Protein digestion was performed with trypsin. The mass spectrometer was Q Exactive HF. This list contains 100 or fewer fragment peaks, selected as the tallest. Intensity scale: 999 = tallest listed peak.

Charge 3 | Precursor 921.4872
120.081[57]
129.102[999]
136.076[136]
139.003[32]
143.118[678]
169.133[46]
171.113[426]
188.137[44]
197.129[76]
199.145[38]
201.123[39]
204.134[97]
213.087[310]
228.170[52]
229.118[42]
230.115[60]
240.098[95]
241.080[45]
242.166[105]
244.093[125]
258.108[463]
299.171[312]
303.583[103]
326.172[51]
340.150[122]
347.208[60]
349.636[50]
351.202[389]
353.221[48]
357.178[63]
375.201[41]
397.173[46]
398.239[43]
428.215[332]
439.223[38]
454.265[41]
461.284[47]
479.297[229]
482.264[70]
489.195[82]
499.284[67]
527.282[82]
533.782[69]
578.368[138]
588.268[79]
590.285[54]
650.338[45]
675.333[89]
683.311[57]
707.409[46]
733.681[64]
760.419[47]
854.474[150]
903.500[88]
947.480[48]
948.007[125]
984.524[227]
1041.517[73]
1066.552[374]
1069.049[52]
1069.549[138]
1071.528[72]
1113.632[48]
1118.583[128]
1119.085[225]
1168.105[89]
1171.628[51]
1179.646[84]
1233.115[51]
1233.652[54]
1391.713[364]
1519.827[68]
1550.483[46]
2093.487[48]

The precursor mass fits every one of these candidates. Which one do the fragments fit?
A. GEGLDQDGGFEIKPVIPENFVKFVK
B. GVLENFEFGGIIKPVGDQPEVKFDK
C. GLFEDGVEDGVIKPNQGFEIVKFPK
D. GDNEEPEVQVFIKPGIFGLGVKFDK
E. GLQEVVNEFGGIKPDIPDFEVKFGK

The answer is E, GLQEVVNEFGGIKPDIPDFEVKFGK.

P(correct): 99%
Matched peaks: y_2+ +GK = 204.134, y_3+ +F = 351.202, y_4+ +K = 479.297, y_5+ +V = 578.368, y_6+ +E = 707.409, y_7+ +F = 854.474, y_9+ +PD = 1066.552, y_9++ = 533.782, y_10+ +I = 1179.646, y_12+ +PD = 1391.713, y_13+ +K = 1519.827, y_13++ = 760.419, y_19++ = 1069.049, y_20++ +V = 1118.583, b_2+ +GL = 171.113, b_3+ +Q = 299.171, b_4+ +E = 428.215, b_5+ +V = 527.282, y_1-H2O+ = 129.102, y_4-H2O+ = 461.284, a_2+ = 143.118, a_5+ = 499.284, VV internal = 199.145, EV-CO internal = 201.123, PD internal = 213.087, VK internal = 228.170, EV internal = 229.118, QE-CO internal = 230.115, QE-H2O internal = 240.098, NE internal = 244.093, QE internal = 258.108, PDI internal = 326.172, QEV internal = 357.178, FGGI internal = 375.201, IKPD internal = 454.265, PDFE internal = 489.195, PDFEV internal = 588.268, imm F = 120.081, y_20++ isotope = 1119.085